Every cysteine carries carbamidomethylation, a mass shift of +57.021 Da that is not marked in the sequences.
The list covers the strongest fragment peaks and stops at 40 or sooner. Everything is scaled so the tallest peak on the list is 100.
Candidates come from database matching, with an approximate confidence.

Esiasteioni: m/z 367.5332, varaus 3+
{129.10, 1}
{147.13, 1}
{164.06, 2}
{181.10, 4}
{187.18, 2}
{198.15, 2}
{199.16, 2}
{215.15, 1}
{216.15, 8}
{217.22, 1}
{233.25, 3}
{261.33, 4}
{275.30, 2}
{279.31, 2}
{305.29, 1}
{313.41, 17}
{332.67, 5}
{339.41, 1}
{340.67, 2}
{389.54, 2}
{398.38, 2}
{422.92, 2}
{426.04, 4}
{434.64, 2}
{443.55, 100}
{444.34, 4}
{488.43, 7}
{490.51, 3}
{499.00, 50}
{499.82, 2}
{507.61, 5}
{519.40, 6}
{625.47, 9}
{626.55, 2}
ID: SQFIHNNLK
Probability correct: 0.99
Theoretical neutral mass: 1099.5774 Da; Precursor error: +0.3 ppm; Share of listed intensity explained: 56%; Cleavages seen: 4 of 8; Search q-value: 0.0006; Protein: SH3 and PX domain-containing protein 2A (SH3PXD2A, Q5TCZ1); Location: 1066-1074; Species: Homo sapiens; Precursor neutral mass: 1099.578 Da; Order not shown by the fragments: F3-I4, N6-K9
Explained peaks: b2 (216.15), y5++ (313.41), y7++ (443.55), y4 (488.43), y8++ (507.61), y5 (625.47), y5 iso1 (626.55)

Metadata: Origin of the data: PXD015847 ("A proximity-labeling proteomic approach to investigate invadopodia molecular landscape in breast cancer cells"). Derived from Homo sapiens. The sample: strain: MDA-MB-231; material: cells; extract: avidin pulldown of biotinylated proteins. Proteolysis was carried out with trypsin. The measurements were made on LTQ Orbitrap Velos. The fragment scans are low resolution (about ±0.5 m/z).